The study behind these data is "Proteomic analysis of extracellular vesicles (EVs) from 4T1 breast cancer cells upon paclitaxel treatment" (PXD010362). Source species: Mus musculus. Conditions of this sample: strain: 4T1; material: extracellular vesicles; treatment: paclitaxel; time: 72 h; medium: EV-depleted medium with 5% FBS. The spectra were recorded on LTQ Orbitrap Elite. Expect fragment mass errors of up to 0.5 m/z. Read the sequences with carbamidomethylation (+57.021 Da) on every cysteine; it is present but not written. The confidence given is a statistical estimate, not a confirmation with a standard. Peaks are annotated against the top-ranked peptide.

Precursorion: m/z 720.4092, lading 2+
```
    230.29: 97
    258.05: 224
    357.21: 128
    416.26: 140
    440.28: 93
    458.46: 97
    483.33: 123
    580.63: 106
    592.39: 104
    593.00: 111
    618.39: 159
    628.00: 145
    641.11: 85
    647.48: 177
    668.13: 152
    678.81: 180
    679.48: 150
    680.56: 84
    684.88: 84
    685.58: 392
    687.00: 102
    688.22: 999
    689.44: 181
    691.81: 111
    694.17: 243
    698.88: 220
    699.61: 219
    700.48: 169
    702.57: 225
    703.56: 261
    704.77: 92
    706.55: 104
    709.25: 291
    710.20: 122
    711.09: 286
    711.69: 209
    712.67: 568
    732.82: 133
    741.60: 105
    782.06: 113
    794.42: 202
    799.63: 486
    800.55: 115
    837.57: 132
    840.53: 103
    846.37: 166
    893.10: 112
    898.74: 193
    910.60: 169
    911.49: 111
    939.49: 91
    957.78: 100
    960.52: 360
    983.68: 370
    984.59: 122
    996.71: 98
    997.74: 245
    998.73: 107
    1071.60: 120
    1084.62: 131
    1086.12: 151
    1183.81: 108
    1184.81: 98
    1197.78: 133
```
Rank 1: unidentified